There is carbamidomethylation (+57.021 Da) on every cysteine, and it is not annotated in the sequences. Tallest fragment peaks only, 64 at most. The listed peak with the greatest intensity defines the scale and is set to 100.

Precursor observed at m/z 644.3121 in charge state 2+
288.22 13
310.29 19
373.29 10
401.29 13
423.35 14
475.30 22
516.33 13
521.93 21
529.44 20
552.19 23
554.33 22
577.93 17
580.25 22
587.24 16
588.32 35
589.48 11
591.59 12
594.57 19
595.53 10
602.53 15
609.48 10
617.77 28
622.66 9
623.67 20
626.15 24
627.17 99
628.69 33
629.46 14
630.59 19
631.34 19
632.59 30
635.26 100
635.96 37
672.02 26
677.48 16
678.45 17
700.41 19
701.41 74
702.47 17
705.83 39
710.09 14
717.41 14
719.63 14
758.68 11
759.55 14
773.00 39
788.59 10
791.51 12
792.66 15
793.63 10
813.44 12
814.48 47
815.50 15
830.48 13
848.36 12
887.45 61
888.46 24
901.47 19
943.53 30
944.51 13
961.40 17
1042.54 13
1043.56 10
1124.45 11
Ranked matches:
1) DDGIGEIIDAGGR: firm
Monoisotopic mass: 1286.6103 Da
Share of listed intensity explained: 31%
Protein's organism: Magallana gigas
Peak assignments: 288.22 = b_3, 401.29 = b_4, 475.30 = y_5, 529.44 = y_11++, 587.24 = b_6, 588.32 = y_6, 589.48 = y_6 M+1, 635.26 = prec-H2O++, 700.41 = b_7, 701.41 = y_7, 702.47 = y_7 M+1, 813.44 = b_8, 830.48 = y_8, 887.45 = y_9, 888.46 = y_9 M+1

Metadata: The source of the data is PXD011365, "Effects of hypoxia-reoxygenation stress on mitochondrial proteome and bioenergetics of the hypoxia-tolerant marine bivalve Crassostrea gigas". The sample was obtained from Magallana gigas. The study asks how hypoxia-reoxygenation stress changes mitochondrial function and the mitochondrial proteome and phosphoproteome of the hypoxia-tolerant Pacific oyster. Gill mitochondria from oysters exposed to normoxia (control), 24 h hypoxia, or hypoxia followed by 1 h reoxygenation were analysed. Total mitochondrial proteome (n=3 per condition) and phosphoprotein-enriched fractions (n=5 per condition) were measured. The sample: material: gill mitochondria; extract: phosphoprotein-enriched mitochondrial proteins. Digested with trypsin. Fragment tolerance: 0.5 m/z.